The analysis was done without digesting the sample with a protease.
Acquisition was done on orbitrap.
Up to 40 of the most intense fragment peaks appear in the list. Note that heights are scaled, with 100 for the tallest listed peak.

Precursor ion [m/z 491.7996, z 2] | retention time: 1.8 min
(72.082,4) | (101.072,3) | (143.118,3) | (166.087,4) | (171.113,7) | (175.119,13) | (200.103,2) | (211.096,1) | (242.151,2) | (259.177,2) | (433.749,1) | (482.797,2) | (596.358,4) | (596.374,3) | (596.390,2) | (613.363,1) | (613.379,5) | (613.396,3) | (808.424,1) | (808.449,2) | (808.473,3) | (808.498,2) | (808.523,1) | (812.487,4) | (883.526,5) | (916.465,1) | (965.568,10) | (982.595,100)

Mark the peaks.
y1 = 175.119, y5 = 613.396, y7 = 812.487, y8 = 883.526, b2 = 171.113, b3 = 242.151, b8 = 808.473, y5-NH3 = 596.358, y8-NH3++ = 433.749, a2 = 143.118, p-H2O++ = 482.797, p = 982.595, immonium V = 72.082, immonium Q = 101.072

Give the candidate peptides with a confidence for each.
VAAQPGRKR
Confidence in the match: firm, 99%
Next best: nothing close

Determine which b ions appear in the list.
b2, b3 and b8.

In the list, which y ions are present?
y1, y5, y7 and y8.